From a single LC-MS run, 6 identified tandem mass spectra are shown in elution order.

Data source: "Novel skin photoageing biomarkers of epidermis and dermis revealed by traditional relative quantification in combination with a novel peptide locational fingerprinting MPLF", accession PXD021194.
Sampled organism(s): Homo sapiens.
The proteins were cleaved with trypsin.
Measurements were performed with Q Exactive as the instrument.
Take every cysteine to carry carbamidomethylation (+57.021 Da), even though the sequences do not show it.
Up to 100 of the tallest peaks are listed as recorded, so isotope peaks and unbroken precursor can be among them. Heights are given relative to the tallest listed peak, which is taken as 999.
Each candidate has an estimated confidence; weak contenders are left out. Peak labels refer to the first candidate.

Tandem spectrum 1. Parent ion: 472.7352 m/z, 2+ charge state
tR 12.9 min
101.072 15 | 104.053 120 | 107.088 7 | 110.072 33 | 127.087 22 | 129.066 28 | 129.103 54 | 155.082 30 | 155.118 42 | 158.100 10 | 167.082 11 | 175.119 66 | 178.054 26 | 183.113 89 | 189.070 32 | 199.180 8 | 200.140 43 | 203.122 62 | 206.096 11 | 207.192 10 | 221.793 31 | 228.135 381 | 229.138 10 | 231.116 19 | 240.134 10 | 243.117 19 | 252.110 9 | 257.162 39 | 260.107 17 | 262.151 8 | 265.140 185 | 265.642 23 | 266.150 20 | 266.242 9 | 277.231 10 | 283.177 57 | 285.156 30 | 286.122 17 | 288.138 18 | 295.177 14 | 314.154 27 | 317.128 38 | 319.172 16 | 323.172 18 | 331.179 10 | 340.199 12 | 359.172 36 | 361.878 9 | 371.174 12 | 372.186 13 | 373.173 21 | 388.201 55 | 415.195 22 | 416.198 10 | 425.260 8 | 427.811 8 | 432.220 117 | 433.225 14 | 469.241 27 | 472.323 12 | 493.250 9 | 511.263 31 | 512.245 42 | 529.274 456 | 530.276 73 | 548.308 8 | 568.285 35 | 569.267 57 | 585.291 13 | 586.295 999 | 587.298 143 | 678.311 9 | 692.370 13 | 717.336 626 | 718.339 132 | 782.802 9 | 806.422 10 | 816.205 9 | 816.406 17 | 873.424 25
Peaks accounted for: y1 +R = 175.12; y2 +S = 262.15; y3 +G = 319.17; y4 +P(ox) = 432.22; y5 +P = 529.27; y5++ = 265.14; y6 +G = 586.30; y7 +M = 717.34; y8 +V = 816.41; y9 +G = 873.42; b2 +AG = 129.07; b3 +V = 228.14; b4 +M = 359.17; y4-NH3 = 415.20; y5-H2O = 511.26; y5-NH3 = 512.25; y6-H2O = 568.29; y6-NH3 = 569.27; a2 = 101.07; a3 = 200.14; a4 = 331.18; GP-CO internal = 127.09; GP internal = 155.08; MG internal = 189.07; VM-CO internal = 203.12; VM internal = 231.12; MGP internal = 286.12; GVM internal = 288.14; imm(M) = 104.05; b3 M+1 = 229.14; y5++ M+1 = 265.64; y4-NH3 M+1 = 416.20; y4 M+1 = 433.23; y5 M+1 = 530.28; y6 M+1 = 587.30; y7 M+1 = 718.34
First choice: AGVMGPP(ox)GSR (confidence 98%)
PTMs: oxidation on P7
Molecular formula: C38H65N13O13S
Bond coverage: 9 of 9
Protein: Collagen alpha-2(I) chain (COL1A2, P08123)
Position in protein: 414-423

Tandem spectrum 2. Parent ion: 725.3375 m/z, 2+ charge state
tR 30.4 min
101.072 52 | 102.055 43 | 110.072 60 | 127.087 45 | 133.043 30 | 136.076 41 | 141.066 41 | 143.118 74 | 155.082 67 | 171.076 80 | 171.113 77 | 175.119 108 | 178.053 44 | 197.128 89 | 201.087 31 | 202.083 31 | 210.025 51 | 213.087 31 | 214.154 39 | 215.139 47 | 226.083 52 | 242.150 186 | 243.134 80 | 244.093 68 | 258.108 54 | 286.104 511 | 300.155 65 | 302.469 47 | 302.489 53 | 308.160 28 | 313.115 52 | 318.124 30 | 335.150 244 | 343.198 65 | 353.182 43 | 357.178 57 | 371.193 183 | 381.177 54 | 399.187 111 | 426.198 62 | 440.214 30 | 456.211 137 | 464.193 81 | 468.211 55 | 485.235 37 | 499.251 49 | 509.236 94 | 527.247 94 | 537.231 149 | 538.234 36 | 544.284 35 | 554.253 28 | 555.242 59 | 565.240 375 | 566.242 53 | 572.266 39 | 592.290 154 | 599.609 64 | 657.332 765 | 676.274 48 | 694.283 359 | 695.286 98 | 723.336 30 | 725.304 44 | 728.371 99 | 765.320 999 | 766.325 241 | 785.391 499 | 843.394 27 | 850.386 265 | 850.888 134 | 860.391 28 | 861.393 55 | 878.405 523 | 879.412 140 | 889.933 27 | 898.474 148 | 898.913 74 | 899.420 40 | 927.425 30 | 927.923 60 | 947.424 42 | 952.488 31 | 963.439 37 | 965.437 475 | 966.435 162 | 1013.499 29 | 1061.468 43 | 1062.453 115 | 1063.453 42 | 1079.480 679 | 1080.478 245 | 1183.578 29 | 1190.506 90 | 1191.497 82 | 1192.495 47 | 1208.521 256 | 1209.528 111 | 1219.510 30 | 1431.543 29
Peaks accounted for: y1 +R = 175.12; y2 +C = 335.15; y3 +E = 464.19; y4 +T = 565.24; y5 +E = 694.28; y6 +A = 765.32; y7 +L = 878.41; y8 +S = 965.44; y9 +N = 1079.48; y10 +E = 1208.52; b3 +AGL = 242.15; b4 +E = 371.19; b5 +N = 485.24; b6 +S = 572.27; y2-NH3 = 318.12; y5-H2O = 676.27; y7-H2O = 860.39; y8-H2O = 947.42; y9-H2O = 1061.47; y9-NH3 = 1062.45; y10-H2O = 1190.51; b4-H2O = 353.18; b5-NH3 = 468.21; b6-H2O = 554.25; b6-NH3 = 555.24; a2 = 101.07; a3 = 214.15; a4 = 343.20; GL-CO internal = 143.12; GL internal = 171.11; AE internal = 201.09; NS internal = 202.08; LE-CO internal = 215.14; EN-H2O internal = 226.08; LE internal = 243.13; EN internal = 244.09; GLE internal = 300.16; LEN internal = 357.18; imm(E) = 102.06; imm(C(cam)) = 133.04; y4 M+1 = 566.24; y5 M+1 = 695.29; y6 M+1 = 766.33; y7 M+1 = 879.41; y8 M+1 = 966.44; y9-NH3 M+1 = 1063.45; y9 M+1 = 1080.48; y10 M+1 = 1209.53
First choice: AGLENSLAETECR (confidence 99%)
PTMs: only the fixed ones
Molecular formula: C57H96N18O24S
Bond coverage: 10 of 12
Protein: Keratin, type I cytoskeletal 15 (KRT15, P19012)
Position in protein: 344-356

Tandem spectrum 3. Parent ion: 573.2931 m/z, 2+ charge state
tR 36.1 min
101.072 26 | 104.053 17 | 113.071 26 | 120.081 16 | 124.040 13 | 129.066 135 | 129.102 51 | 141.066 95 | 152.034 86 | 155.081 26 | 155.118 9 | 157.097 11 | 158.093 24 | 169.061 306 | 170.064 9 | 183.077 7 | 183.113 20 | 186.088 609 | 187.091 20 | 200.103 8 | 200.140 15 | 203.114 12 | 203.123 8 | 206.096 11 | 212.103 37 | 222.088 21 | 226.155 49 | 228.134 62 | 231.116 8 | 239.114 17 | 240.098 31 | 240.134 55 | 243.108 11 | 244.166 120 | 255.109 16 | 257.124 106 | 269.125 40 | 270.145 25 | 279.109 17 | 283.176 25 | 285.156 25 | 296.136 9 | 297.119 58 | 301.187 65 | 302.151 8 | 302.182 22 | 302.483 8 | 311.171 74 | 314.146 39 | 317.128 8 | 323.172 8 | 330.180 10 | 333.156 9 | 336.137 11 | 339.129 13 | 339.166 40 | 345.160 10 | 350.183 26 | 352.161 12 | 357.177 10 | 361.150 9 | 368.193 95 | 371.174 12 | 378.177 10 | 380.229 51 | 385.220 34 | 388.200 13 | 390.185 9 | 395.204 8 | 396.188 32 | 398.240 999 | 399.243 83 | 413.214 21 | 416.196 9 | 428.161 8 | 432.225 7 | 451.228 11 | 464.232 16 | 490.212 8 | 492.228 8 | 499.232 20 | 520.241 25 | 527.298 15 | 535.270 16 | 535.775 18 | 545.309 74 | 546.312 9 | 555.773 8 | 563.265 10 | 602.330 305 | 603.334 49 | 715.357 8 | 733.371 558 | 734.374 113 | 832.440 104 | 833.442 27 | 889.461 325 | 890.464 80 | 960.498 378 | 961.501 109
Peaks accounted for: y2 +PK = 244.17; y3 +G = 301.19; y4 +P = 398.24; y5 +F = 545.31; y6 +G = 602.33; y7 +M = 733.37; y8 +V = 832.44; y9 +G = 889.46; y10 +A = 960.50; b2 +GQ = 186.09; b3 +A = 257.12; b4 +G = 314.15; b5 +V = 413.21; y1-H2O = 129.10; y2-H2O = 226.16; y3-H2O = 283.18; y4-H2O = 380.23; b2-NH3 = 169.06; b3-H2O = 239.11; b3-NH3 = 240.10; b4-H2O = 296.14; b4-NH3 = 297.12; b5-H2O = 395.20; b5-NH3 = 396.19; a2 = 158.09; a5 = 385.22; AG internal = 129.07; PG internal = 155.08; GV internal = 157.10; QA internal = 200.10; VM-CO internal = 203.12; AGV internal = 228.13; VM internal = 231.12; GFP internal = 302.15; MGF internal = 336.14; GVMG internal = 345.16; imm(Q) = 101.07; imm(M) = 104.05; imm(F) = 120.08; b2-NH3 M+1 = 170.06; b2 M+1 = 187.09; y4 M+1 = 399.24; y5 M+1 = 546.31; y6 M+1 = 603.33; y7 M+1 = 734.37; y8 M+1 = 833.44; y9 M+1 = 890.46; y10 M+1 = 961.50
First choice: GQAGVMGFPGPK (confidence 99%)
PTMs: none
Molecular formula: C51H80N14O14S
Bond coverage: 9 of 11
Protein: Collagen alpha-1(I) chain (COL1A1, P02452)
Position in protein: 575-586

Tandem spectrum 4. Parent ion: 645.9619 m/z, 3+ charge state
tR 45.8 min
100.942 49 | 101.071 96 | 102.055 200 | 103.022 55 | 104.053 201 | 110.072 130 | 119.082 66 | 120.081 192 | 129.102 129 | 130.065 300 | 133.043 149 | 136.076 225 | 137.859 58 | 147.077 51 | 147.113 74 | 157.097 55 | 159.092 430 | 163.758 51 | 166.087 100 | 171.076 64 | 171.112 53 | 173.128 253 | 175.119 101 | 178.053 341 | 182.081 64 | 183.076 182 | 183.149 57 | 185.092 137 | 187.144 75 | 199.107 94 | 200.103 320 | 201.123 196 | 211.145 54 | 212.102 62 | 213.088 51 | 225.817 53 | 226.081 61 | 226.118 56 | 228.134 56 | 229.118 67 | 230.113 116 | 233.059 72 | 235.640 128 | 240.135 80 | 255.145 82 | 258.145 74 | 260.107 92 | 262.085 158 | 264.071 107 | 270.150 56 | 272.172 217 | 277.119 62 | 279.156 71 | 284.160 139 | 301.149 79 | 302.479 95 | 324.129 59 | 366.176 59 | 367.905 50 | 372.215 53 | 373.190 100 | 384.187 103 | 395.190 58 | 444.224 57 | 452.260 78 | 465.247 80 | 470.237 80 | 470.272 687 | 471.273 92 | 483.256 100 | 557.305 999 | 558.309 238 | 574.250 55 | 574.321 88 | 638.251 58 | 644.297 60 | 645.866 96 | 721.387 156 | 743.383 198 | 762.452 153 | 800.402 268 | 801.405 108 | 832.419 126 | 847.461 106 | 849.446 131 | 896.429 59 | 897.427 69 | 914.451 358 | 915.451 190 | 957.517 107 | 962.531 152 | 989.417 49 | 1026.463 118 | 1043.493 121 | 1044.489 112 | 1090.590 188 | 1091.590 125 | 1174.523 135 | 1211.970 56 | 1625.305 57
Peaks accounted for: y1 +R = 175.12; y2 +P = 272.17; y4 +PT = 470.27; y4++ = 235.64; y5 +S = 557.31; y5++ = 279.16; y6 +W = 743.38; y7 +G = 800.40; y8 +N = 914.45; y9 +E = 1043.49; y10 +M = 1174.52; b2 +AQ = 200.10; b3 +T = 301.15; y2-NH3 = 255.15; y4-H2O = 452.26; y5-H2O++ = 270.15; y8-H2O = 896.43; y8-NH3 = 897.43; y9-NH3 = 1026.46; b2-NH3 = 183.08; b4-H2O = 384.19; b5-H2O = 483.26; SP-CO internal = 157.10; PT-CO internal = 171.11; TV-CO internal = 173.13; SP internal = 185.09; PT internal = 199.11; TV internal = 201.12; QT-H2O internal = 212.10; QT internal = 230.11; TC internal = 262.09; imm(Q) = 101.07; imm(E) = 102.06; imm(M) = 104.05; imm(C(cam)) = 133.04; imm(W) = 159.09; y4 M+1 = 471.27; y5 M+1 = 558.31; y7 M+1 = 801.41; y8 M+1 = 915.45; y9 M+1 = 1044.49
First choice: AQTTVTCMENGWSPTPR (confidence 99%)
PTMs: only the fixed ones
Molecular formula: C80H126N24O28S2
Bond coverage: 11 of 16
Protein: Complement factor H (CFH, P08603)
Position in protein: 425-441

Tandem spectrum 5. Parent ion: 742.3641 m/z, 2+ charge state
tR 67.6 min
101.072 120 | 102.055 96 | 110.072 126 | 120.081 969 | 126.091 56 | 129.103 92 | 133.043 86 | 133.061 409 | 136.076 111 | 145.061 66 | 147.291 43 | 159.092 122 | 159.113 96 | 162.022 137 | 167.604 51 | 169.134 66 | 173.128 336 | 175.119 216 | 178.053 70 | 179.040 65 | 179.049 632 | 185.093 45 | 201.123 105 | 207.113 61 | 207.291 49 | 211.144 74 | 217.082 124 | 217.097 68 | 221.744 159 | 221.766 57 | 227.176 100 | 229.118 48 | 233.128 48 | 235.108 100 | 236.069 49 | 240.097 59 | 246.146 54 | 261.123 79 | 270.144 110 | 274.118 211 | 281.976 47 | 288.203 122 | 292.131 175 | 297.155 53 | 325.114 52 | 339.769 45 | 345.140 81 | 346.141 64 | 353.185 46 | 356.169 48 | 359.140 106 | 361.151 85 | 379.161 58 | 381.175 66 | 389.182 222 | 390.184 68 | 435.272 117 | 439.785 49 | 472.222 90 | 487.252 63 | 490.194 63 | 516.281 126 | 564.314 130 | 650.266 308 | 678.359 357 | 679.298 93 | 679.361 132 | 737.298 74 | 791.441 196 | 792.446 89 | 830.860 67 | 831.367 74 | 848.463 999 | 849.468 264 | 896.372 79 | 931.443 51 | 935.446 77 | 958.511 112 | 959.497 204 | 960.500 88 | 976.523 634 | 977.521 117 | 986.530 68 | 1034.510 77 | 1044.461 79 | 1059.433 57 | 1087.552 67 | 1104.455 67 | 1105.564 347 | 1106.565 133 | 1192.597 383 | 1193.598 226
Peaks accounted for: y1 +R = 175.12; y2 +L = 288.20; y3 +F = 435.27; y4 +E = 564.31; y5 +N = 678.36; y6 +I = 791.44; y7 +G = 848.46; y8 +Q = 976.52; y9 +E = 1105.56; y10 +S = 1192.60; b2 +GS = 145.06; b3 +F = 292.13; b4 +S = 379.16; y8-H2O = 958.51; y8-NH3 = 959.50; y9-H2O = 1087.55; b3-H2O = 274.12; b4-H2O = 361.15; b5-H2O = 490.19; SF-CO internal = 207.11; SE internal = 217.08; SF-H2O internal = 217.10; SF internal = 235.11; SEQ internal = 345.14; imm(Q) = 101.07; imm(E) = 102.06; imm(F) = 120.08; y5 M+1 = 679.36; y6 M+1 = 792.45; y7 M+1 = 849.47; y8-NH3 M+1 = 960.50; y8 M+1 = 977.52; y9 M+1 = 1106.57; y10 M+1 = 1193.60
First choice: GSFSEQGINEFLR (confidence 99%)
PTMs: none
Molecular formula: C65H98N18O22
Bond coverage: 11 of 12
Protein: Protein disulfide-isomerase A6 (PDIA6, Q15084)
Position in protein: 374-386

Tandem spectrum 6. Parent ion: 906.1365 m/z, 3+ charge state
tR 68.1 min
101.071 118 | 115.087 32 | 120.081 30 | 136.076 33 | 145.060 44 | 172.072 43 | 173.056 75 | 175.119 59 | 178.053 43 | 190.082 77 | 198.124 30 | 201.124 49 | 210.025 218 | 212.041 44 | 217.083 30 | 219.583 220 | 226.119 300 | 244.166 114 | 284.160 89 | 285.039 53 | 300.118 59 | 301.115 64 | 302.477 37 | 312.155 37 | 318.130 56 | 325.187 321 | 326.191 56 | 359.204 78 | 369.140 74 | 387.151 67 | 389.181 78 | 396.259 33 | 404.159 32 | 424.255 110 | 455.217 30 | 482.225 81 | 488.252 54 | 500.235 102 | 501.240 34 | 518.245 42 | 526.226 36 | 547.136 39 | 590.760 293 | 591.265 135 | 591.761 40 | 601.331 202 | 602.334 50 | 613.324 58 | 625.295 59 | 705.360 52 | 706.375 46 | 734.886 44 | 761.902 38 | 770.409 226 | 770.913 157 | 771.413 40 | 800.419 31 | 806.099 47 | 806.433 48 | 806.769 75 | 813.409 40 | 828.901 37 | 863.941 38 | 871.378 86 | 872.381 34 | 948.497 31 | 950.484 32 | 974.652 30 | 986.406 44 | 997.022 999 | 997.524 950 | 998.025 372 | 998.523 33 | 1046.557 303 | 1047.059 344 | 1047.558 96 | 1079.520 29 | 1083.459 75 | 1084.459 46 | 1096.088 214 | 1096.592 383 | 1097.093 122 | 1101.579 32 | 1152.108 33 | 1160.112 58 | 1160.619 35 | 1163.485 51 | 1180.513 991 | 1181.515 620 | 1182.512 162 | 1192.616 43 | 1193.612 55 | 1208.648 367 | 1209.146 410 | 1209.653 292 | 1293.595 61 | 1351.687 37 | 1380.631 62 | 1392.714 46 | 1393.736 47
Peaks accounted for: y1 +R = 175.12; y3 +PS = 359.20; y4 +E = 488.25; y5 +L = 601.33; y7 +PD = 813.41; y12++ = 706.38; y13++ +Q = 770.41; y17++ = 948.50; y18++ +P = 997.02; y19++ +V = 1046.56; y20++ +V = 1096.09; y21++ +Q = 1160.11; y22++ +P = 1208.65; y22+++ = 806.10; b2 +DG = 173.06; b3 +Q = 301.12; b5 +PQ = 526.23; b6 +V = 625.30; y12-H2O = 1393.74; y13-NH3++ = 761.90; a2 = 145.06; PQV internal = 325.19; PQVV internal = 424.26; PDLE internal = 455.22; imm(Q) = 101.07; PQV internal M+1 = 326.19; y5 M+1 = 602.33; y13++ M+1 = 770.91; y13++ M+2 = 771.41; y22+++ M+1 = 806.43; y22+++ M+2 = 806.77; y18++ M+1 = 997.52; y18++ M+2 = 998.03; y18++ M+3 = 998.52; y19++ M+1 = 1047.06; y19++ M+2 = 1047.56; y20++ M+1 = 1096.59; y20++ M+2 = 1097.09; y21++ M+1 = 1160.62; y22++ M+1 = 1209.15; y22++ M+2 = 1209.65
First choice: DGQPQVVPVAADQREVTIPDLEPSR (confidence 99%)
PTMs: none
Molecular formula: C116H190N34O41
Bond coverage: 14 of 24
Protein: Tenascin-X (TNXB, P22105)
Position in protein: 1615-1639
Apparently also in the isolation window: ISETSLPPDMYECLR, 2+, precursor 905.92. Ions: b2 = 201.12; b5 = 518.25; y6 = 871.38; y7 = 986.41; y8 = 1083.46; y9 = 1180.51; y10 = 1293.60; y11 = 1380.63